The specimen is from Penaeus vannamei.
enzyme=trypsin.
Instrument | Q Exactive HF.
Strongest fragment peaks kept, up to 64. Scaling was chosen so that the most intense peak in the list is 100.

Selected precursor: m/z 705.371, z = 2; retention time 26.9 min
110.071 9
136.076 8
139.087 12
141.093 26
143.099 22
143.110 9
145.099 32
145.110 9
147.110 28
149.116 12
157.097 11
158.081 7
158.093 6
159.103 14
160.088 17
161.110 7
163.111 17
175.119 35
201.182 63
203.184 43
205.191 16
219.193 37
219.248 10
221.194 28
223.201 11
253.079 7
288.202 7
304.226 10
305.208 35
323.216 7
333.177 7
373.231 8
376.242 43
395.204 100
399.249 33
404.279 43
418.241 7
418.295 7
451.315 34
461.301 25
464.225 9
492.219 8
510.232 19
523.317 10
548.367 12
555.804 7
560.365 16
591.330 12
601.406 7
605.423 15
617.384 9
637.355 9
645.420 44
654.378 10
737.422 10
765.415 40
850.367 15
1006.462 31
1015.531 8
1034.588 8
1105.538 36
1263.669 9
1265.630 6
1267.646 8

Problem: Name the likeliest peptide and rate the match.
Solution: (itraq8)-VGVGPGEDGYR (confidence 0.99)

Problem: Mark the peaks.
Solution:
  136.076 immonium Y
  158.093 y1-NH3
  175.119 y1
  395.204 y3
  404.279 b1
  461.301 b2
  492.219 y4-H2O
  510.232 y4
  560.365 b3
  617.384 b4
  850.367 y8
  1006.462 y10
  1015.531 b8

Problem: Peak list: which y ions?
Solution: y1, y3, y4, y8 and y10.

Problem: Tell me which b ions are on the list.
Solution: b1, b2, b3, b4 and b8.

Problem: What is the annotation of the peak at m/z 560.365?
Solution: The signal at m/z 560.365 corresponds to b3, namely the first 3 residues (VGV), charge 1+.

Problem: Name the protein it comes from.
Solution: Putative fibrillin-2-like (C7M84_002386, A0A3R7PW33), residues 959 to 969.